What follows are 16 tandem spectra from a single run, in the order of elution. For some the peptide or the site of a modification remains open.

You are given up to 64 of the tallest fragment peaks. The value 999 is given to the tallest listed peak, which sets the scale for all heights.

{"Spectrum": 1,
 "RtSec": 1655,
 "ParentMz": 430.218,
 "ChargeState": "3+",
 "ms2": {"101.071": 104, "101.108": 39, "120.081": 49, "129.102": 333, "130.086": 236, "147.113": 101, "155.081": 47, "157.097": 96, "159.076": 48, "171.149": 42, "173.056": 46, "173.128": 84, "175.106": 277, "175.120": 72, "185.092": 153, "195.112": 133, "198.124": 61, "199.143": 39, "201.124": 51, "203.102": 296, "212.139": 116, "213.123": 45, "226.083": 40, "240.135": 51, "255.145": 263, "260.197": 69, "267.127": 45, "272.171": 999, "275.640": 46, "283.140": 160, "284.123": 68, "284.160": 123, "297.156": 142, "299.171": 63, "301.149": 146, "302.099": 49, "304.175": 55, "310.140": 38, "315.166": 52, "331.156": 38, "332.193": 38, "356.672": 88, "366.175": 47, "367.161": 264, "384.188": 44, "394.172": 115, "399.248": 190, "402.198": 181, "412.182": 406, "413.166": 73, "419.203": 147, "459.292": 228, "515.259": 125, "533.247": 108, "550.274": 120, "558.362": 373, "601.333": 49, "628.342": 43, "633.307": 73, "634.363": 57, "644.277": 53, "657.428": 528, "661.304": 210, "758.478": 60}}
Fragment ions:
y(1)	175.120
y(2)	272.171
y(4)	515.259
y(5)	628.342
b(2)	304.175
b(3)	419.203
b(4)	533.247
b(4)++	267.127
b(5)	661.304
b(5)++	331.156
y(2)-NH3	255.145
b(5)-NH3	644.277
a(5)	633.307
immonium Q	101.071
immonium F	120.081
Best match: RFN[Deamidated]NQLQDPR - good, 95%
PTMs: deamidation on N3
Protein's organism: Bos taurus

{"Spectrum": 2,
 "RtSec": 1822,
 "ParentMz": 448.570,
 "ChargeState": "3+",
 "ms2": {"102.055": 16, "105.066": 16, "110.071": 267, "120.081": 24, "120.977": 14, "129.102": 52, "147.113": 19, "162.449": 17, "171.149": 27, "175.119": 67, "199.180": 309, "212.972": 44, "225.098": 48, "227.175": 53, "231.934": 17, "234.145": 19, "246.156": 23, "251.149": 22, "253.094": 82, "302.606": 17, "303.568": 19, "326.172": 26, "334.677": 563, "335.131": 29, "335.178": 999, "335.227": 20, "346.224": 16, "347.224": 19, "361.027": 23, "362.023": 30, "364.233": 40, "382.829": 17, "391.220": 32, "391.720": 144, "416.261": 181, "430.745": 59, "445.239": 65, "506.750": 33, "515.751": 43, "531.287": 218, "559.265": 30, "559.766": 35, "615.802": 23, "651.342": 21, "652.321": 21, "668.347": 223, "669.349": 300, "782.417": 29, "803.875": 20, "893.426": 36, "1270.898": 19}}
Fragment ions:
y(1)	147.113
y(2)	234.145
y(4)	445.239
y(8)	893.426
y(9)++	515.751
y(10)++	559.265
y(11)++	615.802
b(2)	227.175
b(6)	651.342
b(6)++	326.172
y(1)-H2O	129.102
y(9)-H2O++	506.750
a(2)	199.180
immonium E	102.055
immonium H	110.071
immonium F	120.081
y(10)++ isotope	559.766
Best match: LLSHAEFTPNSK - firm, 98%
PTMs: none
Cleavage: one end was not made by the enzyme

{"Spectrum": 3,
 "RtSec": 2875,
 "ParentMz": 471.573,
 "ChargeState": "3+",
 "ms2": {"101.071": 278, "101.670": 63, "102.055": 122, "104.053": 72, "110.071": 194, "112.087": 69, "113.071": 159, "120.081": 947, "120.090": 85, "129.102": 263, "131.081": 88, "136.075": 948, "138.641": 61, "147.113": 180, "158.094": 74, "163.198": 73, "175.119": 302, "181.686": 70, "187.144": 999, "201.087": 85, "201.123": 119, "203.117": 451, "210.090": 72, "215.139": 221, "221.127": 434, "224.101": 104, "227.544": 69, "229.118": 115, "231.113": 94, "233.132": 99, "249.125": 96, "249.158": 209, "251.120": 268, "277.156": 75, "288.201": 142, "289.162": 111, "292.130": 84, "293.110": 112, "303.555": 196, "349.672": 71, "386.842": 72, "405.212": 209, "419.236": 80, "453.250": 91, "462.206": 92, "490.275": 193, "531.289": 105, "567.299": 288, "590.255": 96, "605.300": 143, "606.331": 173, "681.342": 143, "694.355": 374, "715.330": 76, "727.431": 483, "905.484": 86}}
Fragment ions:
y(1)	175.119
y(3)	419.236
y(4)	490.275
y(5)	605.300
y(8)	905.484
y(8)++	453.250
y(10)++	567.299
y(1)-NH3	158.094
a(2)	251.120
immonium E	102.055
immonium M	104.053
immonium R-NH3	112.087
immonium F	120.081
Best match: FMVEATKDAPFR isolated at M+1 - good, 85%
PTMs: none
Protein's organism: Bos taurus

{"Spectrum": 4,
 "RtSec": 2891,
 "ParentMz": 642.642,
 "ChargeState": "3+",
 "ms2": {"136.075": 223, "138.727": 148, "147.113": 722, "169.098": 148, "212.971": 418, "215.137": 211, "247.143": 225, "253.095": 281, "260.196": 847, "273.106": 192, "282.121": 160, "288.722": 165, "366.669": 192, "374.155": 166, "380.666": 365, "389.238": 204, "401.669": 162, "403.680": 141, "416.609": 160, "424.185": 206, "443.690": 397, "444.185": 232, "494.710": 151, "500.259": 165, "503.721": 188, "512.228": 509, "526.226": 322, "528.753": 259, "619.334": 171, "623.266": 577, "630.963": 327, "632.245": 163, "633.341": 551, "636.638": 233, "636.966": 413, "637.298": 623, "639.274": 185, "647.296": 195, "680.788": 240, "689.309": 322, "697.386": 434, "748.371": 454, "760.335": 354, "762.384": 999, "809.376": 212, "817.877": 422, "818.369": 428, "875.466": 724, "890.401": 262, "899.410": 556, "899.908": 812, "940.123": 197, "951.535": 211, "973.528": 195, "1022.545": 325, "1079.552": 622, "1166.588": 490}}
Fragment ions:
y(1)	147.113
y(2)	260.196
y(3)	389.238
y(5)	633.341
y(6)	762.384
y(7)	875.466
y(8)	1022.545
y(9)	1079.552
y(10)	1166.588
y(14)++	817.877
y(15)++	899.410
b(5)	623.266
b(6)	760.335
b(6)++	380.666
b(7)++	424.185
b(9)++	526.226
b(11)++	647.296
b(15)++	890.401
y(14)-NH3++	809.376
b(8)-H2O++	443.690
b(8)-NH3++	444.185
b(12)-NH3++	689.309
p-H2O+++	636.638
p-NH3+++	636.966
int(E[Methyl]E)	273.106
int(HSG)	282.121
int(ETE[Methyl])	374.155
immonium Y	136.075
p-NH3+++ isotope	637.298
y(15)++ isotope	899.908
Best match: KYDTDHSGFIETE[Methyl]ELK - fair, 75%; alternatively KYDTDHSGFIE[Methyl]TEELK - speculative, 10%
Positional isomers that this scan does not fully resolve.
Protein's organism: Bos taurus

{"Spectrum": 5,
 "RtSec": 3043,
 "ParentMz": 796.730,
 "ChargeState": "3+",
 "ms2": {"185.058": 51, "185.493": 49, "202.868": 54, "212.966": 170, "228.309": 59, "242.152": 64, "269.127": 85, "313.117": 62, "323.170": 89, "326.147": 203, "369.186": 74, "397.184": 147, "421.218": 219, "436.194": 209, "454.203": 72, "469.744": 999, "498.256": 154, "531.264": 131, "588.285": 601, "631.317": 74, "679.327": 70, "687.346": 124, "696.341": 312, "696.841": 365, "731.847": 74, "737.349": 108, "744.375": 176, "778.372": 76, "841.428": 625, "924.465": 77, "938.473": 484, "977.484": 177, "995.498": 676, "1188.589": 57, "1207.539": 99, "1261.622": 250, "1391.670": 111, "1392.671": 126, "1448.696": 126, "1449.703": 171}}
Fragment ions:
y(7)	531.264
y(8)	588.285
y(9)	687.346
y(10)	744.375
y(11)	841.428
y(11)++	421.218
y(12)	938.473
y(12)++	469.744
y(13)++	498.256
y(19)++	696.341
b(3)	242.152
b(11)	924.465
b(12)	995.498
b(18)	1391.670
b(19)	1448.696
b(12)-H2O	977.484
b(15)-H2O	1188.589
int(PGGG)	269.127
int(PGPA)	323.170
int(PGGGG)	326.147
int(PGGGGA)	397.184
y(19)++ isotope	696.841
b(18) isotope	1392.671
b(19) isotope	1449.703
Best match: GALGPGPATMAAPGGGGAGPPGVGGGGAGGR isolated at M+2 - good, 90%
PTMs: none
Protein's organism: Bos taurus

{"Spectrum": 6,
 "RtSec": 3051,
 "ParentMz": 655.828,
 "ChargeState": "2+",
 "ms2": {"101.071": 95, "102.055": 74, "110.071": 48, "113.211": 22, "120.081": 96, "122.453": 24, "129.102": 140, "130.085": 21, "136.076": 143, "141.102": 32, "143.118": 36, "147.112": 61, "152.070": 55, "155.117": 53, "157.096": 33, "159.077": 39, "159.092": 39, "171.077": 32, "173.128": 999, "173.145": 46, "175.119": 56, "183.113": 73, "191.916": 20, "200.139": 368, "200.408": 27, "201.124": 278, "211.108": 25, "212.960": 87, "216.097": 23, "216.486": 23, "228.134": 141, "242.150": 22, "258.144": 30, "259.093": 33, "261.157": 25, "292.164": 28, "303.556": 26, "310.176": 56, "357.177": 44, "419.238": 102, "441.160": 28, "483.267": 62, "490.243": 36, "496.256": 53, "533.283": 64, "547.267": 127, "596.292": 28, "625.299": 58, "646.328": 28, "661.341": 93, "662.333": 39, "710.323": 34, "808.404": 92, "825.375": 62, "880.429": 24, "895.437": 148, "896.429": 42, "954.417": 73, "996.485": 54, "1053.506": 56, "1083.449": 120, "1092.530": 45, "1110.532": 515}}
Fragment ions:
y(1)	175.119
y(3)	419.238
y(4)	533.283
y(5)	661.341
y(6)	808.404
y(7)	895.437
y(8)	996.485
y(9)	1053.506
y(10)	1110.532
b(2)	201.124
b(3)	258.144
y(10)-H2O	1092.530
y(11)-H2O++	596.292
b(2)-H2O	183.113
a(2)	173.128
int(VG-CO)	129.102
int(VG)	157.096
int(GT)	159.077
int(GGT)	216.097
immonium Q	101.071
immonium F	120.081
Best match: TVGGTSFQNPFR - firm, 99%
PTMs: none
Protein's organism: Bos taurus
Cleavage: one end was not made by the enzyme

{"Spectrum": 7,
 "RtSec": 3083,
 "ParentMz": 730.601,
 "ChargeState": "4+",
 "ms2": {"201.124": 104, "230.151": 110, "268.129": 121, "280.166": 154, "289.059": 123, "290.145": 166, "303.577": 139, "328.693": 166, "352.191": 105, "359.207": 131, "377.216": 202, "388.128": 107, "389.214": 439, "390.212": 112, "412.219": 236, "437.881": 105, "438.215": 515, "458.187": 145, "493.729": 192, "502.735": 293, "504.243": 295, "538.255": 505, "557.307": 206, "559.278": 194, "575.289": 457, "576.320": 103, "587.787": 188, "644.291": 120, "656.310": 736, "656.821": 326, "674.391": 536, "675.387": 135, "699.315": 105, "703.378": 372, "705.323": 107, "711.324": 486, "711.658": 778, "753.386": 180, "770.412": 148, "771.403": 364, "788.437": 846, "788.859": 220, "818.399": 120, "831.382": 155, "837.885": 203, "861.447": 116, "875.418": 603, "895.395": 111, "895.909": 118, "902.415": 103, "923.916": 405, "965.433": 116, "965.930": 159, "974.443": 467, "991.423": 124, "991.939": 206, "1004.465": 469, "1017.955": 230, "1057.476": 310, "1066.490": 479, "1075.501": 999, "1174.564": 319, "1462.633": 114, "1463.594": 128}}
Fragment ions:
y(2)	290.145
y(3)	389.214
y(4)	504.243
y(5)	575.289
y(6)	703.378
y(6)++	352.191
y(7)	818.399
y(8)	875.418
y(8)++	438.215
y(9)	1004.465
y(9)++	502.735
y(10)	1075.501
y(10)++	538.255
y(11)	1174.564
y(11)++	587.787
y(12)++	656.310
y(12)+++	437.881
y(13)	1462.633
y(15)++	837.885
y(16)++	895.395
y(17)++	923.916
y(18)++	974.443
y(19)++	1017.955
y(20)++	1066.490
y(20)+++	711.324
b(2)	230.151
b(3)	377.216
b(6)	674.391
b(7)	788.437
y(9)-H2O++	493.729
y(10)-H2O	1057.476
y(18)-H2O++	965.433
y(18)-NH3++	965.930
b(3)-H2O	359.207
b(5)-H2O	557.307
b(6)-H2O++	328.693
b(7)-H2O	770.412
b(7)-NH3	771.403
int(TV)	201.124
int(C[Trioxidation]H)	289.059
int(C[Trioxidation]HV)	388.128
int(PTVN)	412.219
int(PSTGD)	458.187
y(20)+++ isotope	711.658
Best match: KTFPTVNPSTGDVIC[Trioxidation]HVAEGDKADVDR - good, 85%
PTMs: trioxidation on C15
Protein's organism: Bos taurus

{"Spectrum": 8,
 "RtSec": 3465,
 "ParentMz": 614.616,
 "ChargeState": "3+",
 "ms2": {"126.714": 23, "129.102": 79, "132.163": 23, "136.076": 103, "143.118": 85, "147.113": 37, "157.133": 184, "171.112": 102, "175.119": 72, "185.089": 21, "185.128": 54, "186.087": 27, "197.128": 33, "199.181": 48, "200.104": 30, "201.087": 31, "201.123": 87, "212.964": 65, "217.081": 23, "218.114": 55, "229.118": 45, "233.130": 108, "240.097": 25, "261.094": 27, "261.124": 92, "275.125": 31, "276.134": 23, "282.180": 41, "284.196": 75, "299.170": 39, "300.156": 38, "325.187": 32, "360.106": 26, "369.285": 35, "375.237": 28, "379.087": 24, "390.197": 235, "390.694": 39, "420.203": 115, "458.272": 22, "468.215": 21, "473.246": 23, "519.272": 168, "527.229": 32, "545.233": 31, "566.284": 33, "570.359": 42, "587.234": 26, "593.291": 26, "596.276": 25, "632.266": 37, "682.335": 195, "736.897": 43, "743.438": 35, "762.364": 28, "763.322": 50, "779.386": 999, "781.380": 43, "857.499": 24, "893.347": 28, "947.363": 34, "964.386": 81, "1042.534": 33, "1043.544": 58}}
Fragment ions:
y(1)	175.119
y(3)	420.203
y(4)	519.272
y(5)	682.335
y(6)	779.386
y(6)++	390.197
b(2)	171.112
b(6)	545.233
b(7)	632.266
b(10)	964.386
y(6)-NH3	762.364
b(6)-H2O	527.229
b(10)-NH3	947.363
a(2)	143.118
int(AGG)	186.087
int(VP)	197.128
int(ES)	217.081
int(PY-CO)	233.130
int(PY)	261.124
immonium Y	136.076
Best match: VAGGMESMSNVPYVMNR - firm, 99%
PTMs: none
Protein's organism: Bos taurus
Cleavage: one end was not made by the enzyme

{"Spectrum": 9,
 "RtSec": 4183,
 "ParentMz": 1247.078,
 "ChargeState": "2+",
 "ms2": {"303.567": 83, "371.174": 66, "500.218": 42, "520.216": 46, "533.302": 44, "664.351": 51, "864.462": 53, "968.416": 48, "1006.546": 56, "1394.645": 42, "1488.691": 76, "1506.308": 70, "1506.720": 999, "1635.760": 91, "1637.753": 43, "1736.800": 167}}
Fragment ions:
y(5)	533.302
y(6)	664.351
y(8)	864.462
y(10)	1006.546
y(16)	1506.720
y(17)	1635.760
y(18)	1736.800
y(16)-H2O	1488.691
b(8)-H2O	968.416
Best match: FASYC[Propionamide]LTEPGSGSDAASLMTSAVR isolated at M+1 - good, 90%
PTMs: propionamide on C5
Protein's organism: Bos taurus

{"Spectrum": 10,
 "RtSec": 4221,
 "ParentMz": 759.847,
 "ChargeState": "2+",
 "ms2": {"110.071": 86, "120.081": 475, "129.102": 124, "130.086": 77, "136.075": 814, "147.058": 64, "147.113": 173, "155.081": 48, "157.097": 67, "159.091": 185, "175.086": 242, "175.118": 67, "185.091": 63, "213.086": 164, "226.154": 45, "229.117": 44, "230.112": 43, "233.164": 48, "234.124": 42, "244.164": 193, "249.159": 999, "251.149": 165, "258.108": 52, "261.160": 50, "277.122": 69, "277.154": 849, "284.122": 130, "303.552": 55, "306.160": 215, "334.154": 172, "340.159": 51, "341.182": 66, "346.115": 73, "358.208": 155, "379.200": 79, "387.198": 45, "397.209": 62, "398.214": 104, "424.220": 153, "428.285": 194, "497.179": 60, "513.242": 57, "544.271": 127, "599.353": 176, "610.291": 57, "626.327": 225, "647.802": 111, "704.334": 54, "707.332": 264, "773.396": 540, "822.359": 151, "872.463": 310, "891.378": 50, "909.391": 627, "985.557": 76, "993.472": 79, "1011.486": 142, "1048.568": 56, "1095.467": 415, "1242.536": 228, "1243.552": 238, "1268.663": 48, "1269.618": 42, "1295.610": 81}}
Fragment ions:
y(1)	147.113
y(2)	244.164
y(3)	358.208
y(5)	544.271
y(6)	707.332
y(7)	822.359
y(8)	909.391
y(9)	1095.467
y(10)	1242.536
b(2)	277.154
b(3)	424.220
b(4)	610.291
y(1)-H2O	129.102
y(1)-NH3	130.086
y(2)-H2O	226.154
y(3)-NH3	341.182
y(8)-H2O	891.378
a(2)	249.159
int(LF-CO)	233.164
int(LF)	261.160
int(FW-CO)	306.160
int(FW)	334.154
immonium F	120.081
immonium Y	136.075
immonium W	159.091
Best match: YLFWSDYGQ[Deamidated]NPK - good, 95%
PTMs: deamidation on Q9
Protein's organism: Bos taurus

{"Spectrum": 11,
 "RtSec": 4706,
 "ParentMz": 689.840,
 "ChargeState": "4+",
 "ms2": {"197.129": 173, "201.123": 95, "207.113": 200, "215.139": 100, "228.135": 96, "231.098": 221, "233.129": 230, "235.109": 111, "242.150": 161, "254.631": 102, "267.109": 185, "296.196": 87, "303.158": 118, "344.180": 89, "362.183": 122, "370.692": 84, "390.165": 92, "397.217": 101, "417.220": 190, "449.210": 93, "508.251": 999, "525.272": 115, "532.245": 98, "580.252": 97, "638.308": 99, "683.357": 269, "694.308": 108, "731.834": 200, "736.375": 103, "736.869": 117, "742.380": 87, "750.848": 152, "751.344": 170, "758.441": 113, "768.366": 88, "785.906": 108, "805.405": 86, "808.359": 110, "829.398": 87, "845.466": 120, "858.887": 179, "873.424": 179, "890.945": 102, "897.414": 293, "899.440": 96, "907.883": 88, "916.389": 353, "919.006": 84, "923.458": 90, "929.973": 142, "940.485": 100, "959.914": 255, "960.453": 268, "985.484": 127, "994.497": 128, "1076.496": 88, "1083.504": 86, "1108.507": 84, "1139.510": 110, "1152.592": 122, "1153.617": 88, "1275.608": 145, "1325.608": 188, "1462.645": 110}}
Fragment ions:
y(4)	525.272
y(9)	1139.510
y(10)	1325.608
y(11)	1462.645
y(11)++	731.834
y(15)++	929.973
y(16)++	994.497
b(2)	267.109
b(4)	508.251
b(4)++	254.631
b(5)++	303.158
b(6)	768.366
b(7)	897.414
b(7)++	449.210
b(14)++	873.424
y(13)-NH3++	829.398
y(16)-H2O++	985.484
b(3)-H2O	362.183
b(6)-NH3	751.344
int(PYE)	390.165
Best match: HEIQPYEIALVHWENEELNYTK isolated at M+1 - good, 90%
PTMs: none
Protein's organism: Bos taurus

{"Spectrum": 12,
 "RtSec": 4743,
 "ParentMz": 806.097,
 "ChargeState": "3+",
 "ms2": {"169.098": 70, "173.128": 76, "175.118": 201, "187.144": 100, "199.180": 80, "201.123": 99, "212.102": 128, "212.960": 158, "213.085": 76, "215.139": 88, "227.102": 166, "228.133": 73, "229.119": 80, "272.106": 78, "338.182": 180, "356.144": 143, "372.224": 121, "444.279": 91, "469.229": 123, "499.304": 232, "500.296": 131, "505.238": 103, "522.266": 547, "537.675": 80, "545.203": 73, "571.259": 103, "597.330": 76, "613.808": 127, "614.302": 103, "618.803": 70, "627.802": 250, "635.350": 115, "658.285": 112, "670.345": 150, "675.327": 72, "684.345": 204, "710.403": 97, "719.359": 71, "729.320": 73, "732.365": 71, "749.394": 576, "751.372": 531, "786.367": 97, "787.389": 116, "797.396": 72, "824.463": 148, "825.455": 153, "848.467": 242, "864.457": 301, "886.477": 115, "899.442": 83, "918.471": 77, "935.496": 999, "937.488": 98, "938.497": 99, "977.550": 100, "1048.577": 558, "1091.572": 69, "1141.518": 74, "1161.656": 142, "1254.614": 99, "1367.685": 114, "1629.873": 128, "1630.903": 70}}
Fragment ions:
y(1)	175.118
y(4)	522.266
y(5)	635.350
y(6)	749.394
y(7)	848.467
y(8)	935.496
y(9)	1048.577
y(10)	1161.656
y(14)	1629.873
b(2)	272.106
b(5)	545.203
b(6)	658.285
b(10)	1141.518
b(10)++	571.259
b(11)	1254.614
b(11)++	627.802
b(12)	1367.685
b(12)++	684.345
y(4)-NH3	505.238
y(6)-NH3	732.365
y(8)-NH3	918.471
b(11)-H2O++	618.803
b(17)-H2O++	938.497
int(IS-CO)	173.128
int(IS)	201.123
int(PE)	227.102
int(NI)	228.133
int(DL)	229.119
int(PEE)	356.144
int(PEEI)	469.229
Best match: C[Propionamide]PSADLKPEEILISVNIPYSR isolated at M+1 - firm, 99%
PTMs: propionamide on C1

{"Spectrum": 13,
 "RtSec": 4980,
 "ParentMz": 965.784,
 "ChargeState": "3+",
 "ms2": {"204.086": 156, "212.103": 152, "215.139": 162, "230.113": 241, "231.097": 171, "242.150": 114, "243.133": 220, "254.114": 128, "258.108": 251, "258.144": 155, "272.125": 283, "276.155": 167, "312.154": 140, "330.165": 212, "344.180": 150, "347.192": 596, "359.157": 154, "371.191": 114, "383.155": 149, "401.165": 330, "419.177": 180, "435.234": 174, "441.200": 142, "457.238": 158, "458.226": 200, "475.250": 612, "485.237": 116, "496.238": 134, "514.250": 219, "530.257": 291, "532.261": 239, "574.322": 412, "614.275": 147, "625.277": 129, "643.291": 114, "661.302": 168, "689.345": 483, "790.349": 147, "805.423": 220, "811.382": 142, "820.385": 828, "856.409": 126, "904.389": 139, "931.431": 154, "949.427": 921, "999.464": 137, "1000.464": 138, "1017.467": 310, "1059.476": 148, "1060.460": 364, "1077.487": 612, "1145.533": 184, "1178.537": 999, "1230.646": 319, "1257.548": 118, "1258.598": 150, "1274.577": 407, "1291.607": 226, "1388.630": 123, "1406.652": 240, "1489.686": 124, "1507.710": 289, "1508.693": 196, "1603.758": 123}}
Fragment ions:
y(2)	276.155
y(3)	347.192
y(4)	475.250
y(5)	574.322
y(6)	689.345
y(7)	820.385
y(8)	949.427
y(9)	1077.487
y(10)	1178.537
y(11)	1291.607
y(12)	1406.652
y(13)	1507.710
b(4)	419.177
b(5)	532.261
b(6)	661.302
b(7)	790.349
b(8)	904.389
b(9)	1017.467
b(10)	1145.533
b(11)	1274.577
y(2)-H2O	258.144
y(3)-NH3	330.165
y(4)-H2O	457.238
y(4)-NH3	458.226
y(8)-H2O	931.431
y(9)-H2O	1059.476
y(9)-NH3	1060.460
y(12)-H2O	1388.630
y(13)-H2O	1489.686
b(3)-H2O	272.125
b(4)-H2O	401.165
b(5)-H2O	514.250
b(6)-H2O	643.291
b(9)-H2O	999.464
b(11)-NH3	1257.548
int(TQ-H2O)	212.103
int(LT)	215.139
int(TQ)	230.113
int(TE)	231.097
int(LQ)	242.150
int(EL)	243.133
int(QE)	258.108
int(TEL)	344.180
int(TQE)	359.157
int(LQE)	371.191
int(ENLQ)	485.237
b(9)-H2O isotope	1000.464
Best match: STTELEENLQELTDLTQEMDVQAEK isolated at M+1 - firm, 99%
PTMs: none
Protein's organism: Bos taurus

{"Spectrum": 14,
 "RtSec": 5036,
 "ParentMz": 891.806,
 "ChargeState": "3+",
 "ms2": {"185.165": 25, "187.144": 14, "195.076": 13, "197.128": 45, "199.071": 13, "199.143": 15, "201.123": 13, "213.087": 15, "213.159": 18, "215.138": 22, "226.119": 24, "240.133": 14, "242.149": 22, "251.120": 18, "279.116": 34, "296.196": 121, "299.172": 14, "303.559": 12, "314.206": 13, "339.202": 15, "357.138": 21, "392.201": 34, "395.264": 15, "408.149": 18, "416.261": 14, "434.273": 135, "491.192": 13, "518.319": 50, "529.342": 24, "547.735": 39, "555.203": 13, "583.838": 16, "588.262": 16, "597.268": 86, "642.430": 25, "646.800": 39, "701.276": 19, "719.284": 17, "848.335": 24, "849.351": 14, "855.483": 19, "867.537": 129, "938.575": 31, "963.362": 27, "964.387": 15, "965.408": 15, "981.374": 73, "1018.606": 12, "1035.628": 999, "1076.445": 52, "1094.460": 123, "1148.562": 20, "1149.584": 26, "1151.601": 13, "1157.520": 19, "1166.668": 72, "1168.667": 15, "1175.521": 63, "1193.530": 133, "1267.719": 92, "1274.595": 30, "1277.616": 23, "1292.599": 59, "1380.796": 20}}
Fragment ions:
y(3)	416.261
y(4)	529.342
y(5)	642.430
y(7)	867.537
y(7)++	434.273
y(8)	938.575
y(9)	1035.628
y(9)++	518.319
y(10)	1166.668
y(10)++	583.838
y(11)	1267.719
y(12)	1380.796
b(7)	719.284
b(9)	981.374
b(10)	1094.460
b(11)	1193.530
b(12)	1292.599
y(9)-NH3	1018.606
b(2)-H2O	213.087
b(4)-H2O	357.138
b(7)-H2O	701.276
b(8)-H2O	848.335
b(9)-H2O	963.362
b(10)-H2O	1076.445
b(11)-H2O	1175.521
b(12)-H2O	1274.595
int(IV-CO)	185.165
int(LT-CO)	187.144
int(LT-H2O)	197.128
int(VV)	199.143
int(IV)	213.159
int(LT)	215.138
int(PQ)	226.119
int(QI)	242.149
int(VLT-H2O)	296.196
int(VLT)	314.206
int(PQI)	339.202
Best match: ETGSSEQFDIVVLTMPAPQILQLR isolated at M+1 - firm, 99%
PTMs: none
Protein's organism: Bos taurus

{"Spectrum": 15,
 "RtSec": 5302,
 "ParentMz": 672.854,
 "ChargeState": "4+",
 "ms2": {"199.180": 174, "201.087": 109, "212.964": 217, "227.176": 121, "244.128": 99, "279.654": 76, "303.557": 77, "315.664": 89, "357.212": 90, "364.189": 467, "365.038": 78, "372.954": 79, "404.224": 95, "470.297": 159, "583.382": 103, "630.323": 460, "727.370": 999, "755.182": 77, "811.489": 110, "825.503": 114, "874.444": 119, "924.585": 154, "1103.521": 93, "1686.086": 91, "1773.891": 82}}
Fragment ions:
y(3)	404.224
y(5)	630.323
y(5)++	315.664
y(6)	727.370
y(6)++	364.189
y(7)	874.444
y(9)	1103.521
b(2)	227.176
b(5)	470.297
b(6)	583.382
b(8)	825.503
b(9)	924.585
a(2)	199.180
int(AE)	201.087
int(SGV)	244.128
int(LSGV)	357.212
Best match: ILSGVILEVIAEEFANDFPPETQR isolated at M+1 - good, 90%
PTMs: none
Protein's organism: Bos taurus

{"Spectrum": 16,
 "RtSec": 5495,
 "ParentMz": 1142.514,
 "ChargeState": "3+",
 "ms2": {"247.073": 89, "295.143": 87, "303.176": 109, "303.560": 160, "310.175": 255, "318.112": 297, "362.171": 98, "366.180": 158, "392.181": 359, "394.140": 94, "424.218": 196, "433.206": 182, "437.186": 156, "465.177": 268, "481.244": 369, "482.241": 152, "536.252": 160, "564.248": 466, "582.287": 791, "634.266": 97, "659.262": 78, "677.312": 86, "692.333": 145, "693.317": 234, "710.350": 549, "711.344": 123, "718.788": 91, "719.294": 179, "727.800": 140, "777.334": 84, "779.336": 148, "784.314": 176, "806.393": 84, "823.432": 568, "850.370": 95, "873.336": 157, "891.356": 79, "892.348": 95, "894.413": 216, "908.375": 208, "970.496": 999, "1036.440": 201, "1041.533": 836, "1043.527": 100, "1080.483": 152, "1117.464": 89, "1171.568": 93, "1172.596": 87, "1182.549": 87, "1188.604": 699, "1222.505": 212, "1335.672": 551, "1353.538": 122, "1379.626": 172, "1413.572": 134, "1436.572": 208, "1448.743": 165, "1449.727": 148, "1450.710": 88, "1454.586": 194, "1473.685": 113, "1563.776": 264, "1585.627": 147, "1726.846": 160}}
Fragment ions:
y(2)	310.175
y(3)	424.218
y(4)	481.244
y(5)	582.287
y(6)	710.350
y(7)	823.432
y(8)	970.496
y(9)	1041.533
y(10)	1188.604
y(11)	1335.672
y(12)	1448.743
y(13)	1563.776
y(14)	1726.846
b(3)	318.112
b(4)	465.177
b(5)	564.248
b(7)	779.336
b(8)	908.375
b(9)	1036.440
b(11)	1222.505
b(12)	1353.538
b(13)	1454.586
b(14)	1585.627
y(6)-H2O	692.333
y(6)-NH3	693.317
y(7)-NH3	806.393
y(10)-NH3	1171.568
b(8)-NH3	891.356
b(13)-H2O	1436.572
a(4)	437.186
a(5)	536.252
int(MD)	247.073
int(FF)	295.143
int(DFV)	362.171
int(FFA)	366.180
int(LYD)	392.181
int(MDF)	394.140
Best match: AMDFVSQEQGEMTMLYDLFFAFLQTGNYK isolated at M+1 - good, 90%
PTMs: none
Protein's organism: Bos taurus

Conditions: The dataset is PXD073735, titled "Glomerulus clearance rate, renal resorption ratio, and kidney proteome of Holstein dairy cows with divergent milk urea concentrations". The biological material was derived from Bos taurus. The enzyme used for digestion was trypsin. Mass spectrometer used: Q Exactive HF.